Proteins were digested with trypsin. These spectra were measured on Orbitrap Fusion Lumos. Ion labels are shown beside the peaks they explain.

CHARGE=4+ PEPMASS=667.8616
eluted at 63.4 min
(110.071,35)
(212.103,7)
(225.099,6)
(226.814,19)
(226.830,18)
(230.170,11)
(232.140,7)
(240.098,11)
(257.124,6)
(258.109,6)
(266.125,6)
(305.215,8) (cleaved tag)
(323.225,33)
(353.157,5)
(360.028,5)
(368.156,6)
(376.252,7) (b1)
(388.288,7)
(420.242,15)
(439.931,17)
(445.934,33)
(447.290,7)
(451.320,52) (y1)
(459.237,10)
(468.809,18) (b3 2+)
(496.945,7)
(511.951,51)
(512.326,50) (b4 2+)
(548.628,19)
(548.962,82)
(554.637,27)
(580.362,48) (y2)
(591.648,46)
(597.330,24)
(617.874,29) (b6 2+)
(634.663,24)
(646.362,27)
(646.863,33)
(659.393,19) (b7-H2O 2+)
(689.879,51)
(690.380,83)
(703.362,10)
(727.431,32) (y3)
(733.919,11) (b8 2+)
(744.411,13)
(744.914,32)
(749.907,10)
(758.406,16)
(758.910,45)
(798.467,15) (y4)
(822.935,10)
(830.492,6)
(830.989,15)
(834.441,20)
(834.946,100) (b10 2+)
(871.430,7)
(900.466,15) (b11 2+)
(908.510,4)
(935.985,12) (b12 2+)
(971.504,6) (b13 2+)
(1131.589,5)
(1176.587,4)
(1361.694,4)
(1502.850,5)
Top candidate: (tmtpro)-AK(tmtpro)QSPNTMSDMAAFEK(tmtpro) (0.99)
Mods: a TMTpro tag on the N-terminus, a TMTpro tag on K2 and a TMTpro tag on K16; Chemical formula: C97[13C]21H193N23[15N]6O35S2; Calculated mass: 2667.4182 Da; Error: -0.3 ppm; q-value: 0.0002; Measured neutral mass: 2667.417 Da; Order taken from the database: K2-Q3, P5-N6, T7-M8, S9-D10